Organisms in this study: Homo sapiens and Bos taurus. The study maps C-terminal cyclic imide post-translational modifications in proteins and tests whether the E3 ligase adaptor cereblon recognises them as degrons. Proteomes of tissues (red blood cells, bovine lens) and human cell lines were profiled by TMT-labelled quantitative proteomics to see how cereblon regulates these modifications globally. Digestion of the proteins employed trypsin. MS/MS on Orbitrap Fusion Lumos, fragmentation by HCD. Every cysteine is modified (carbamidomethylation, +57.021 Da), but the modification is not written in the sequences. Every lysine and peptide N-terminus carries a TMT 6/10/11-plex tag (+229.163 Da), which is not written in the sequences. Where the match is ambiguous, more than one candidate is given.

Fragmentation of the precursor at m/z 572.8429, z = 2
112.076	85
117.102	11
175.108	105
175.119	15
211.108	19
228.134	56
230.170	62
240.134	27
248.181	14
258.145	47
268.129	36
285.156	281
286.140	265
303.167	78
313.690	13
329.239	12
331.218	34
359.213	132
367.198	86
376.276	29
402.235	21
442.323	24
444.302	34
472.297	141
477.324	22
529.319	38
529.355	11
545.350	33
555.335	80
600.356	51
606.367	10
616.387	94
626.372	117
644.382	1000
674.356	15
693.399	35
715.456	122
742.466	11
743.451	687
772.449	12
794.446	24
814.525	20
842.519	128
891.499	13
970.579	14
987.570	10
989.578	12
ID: EIDRARR
Confidence: 80%
Neutral mass: 1143.671 Da
Fragment ions: 472.297 [b2], 359.213 [b1], 230.170 [tag ion], 331.218 [y2], 444.302 [a2], 175.119 [y1], 970.579 [b6]